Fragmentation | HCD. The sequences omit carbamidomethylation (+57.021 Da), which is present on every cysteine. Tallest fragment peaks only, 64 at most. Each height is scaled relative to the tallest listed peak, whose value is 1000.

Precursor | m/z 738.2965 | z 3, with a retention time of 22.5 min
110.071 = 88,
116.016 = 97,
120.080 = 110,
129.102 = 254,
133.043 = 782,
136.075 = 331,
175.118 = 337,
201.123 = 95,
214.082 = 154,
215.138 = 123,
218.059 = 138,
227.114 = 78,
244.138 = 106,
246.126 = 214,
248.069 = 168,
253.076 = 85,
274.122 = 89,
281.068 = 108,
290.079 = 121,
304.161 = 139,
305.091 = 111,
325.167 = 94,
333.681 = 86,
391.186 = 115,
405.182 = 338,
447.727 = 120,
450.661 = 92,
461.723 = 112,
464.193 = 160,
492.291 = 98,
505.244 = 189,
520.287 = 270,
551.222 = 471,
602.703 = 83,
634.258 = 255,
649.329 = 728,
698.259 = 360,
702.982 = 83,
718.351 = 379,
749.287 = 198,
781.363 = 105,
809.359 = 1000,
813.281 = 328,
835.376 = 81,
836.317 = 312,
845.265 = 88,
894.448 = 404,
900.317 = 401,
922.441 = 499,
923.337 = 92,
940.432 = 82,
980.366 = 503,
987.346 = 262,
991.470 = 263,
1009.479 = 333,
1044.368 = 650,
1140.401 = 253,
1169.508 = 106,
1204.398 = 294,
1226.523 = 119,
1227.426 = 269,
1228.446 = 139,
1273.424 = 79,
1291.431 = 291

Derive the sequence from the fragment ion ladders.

For precursor m/z 738.2965 and charge 3+: neutral mass 2211.868 Da.

Beginning at water plus a proton (19.018), read the y ions from the C-terminus:
y1 175.118: +156.100 = R
y2 304.161: +129.043 = E
y3 464.193: +160.032 = C(+57.02)
y4 551.222: +87.029 = S
y5 698.259: +147.037 = M(+15.99)
y6 813.281: +115.022 = D
y7 900.317: +87.036 = S
y8 987.346: +87.029 = S
y9 1044.368: +57.022 = G
y10 1204.398: +160.030 = C(+57.02)
y11 1291.431: +87.033 = S
MH+ exceeds the last y ion by 921.44, corresponding to a gap that this step does not resolve

The b ions, taken from the N-terminus, build up from a proton (1.007):
b2 244.138: +243.131 = a gap, perhaps D + K, or R + S
b4 520.287: +276.149 = a gap, perhaps L/I + Y
b5 649.329: +129.042 = E
b6 809.359: +160.030 = C(+57.02)
b7 922.441: +113.082 = L/I
b8 1009.479: +87.038 = S
b9 1169.508: +160.029 = C(+57.02)
b10 1226.523: +57.015 = G

What the steps support is <243.131><276.149>ECLSCGSSDM[Oxidation]SCER; they leave the rest open. Any L could be I.

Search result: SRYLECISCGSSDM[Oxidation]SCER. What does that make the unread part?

Gap 243.131 -> SR (243.133)
Gap 276.149 -> YL (276.147)
Whole peptide: calculated 2211.865 Da, measured 2211.868.

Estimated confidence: 99%
Fragment assignments:
809.359 → b6
133.043 → imm(C(cam))
649.329 → b5
1044.368 → y9
980.366 → y9-CH4SO
922.441 → b7
551.222 → y4
894.448 → a7
900.317 → y7
698.259 → y5
405.182 → b6++
175.118 → y1
1009.479 → b8
136.075 → imm(Y)
813.281 → y6
836.317 → y7-CH4SO
1204.398 → y10
1291.431 → y11
520.287 → b4
1227.426 → y11-CH4SO
991.470 → b8-H2O
987.346 → y8
634.258 → y5-CH4SO
1140.401 → y10-CH4SO
246.126 → int CI-CO
749.287 → y6-CH4SO
505.244 → b8++
248.069 → int SC
464.193 → y3
304.161 → y2
218.059 → int CG
290.079 → int EC
1226.523 → b10
461.723 → b7++
305.091 → int SCG
244.138 → b2
1169.508 → b9
781.363 → a6
492.291 → a4
201.123 → int IS
325.167 → b5++
450.661 → y7++
274.122 → int CI
602.703 → y10++
1273.424 → y11-H2O
227.114 → b2-NH3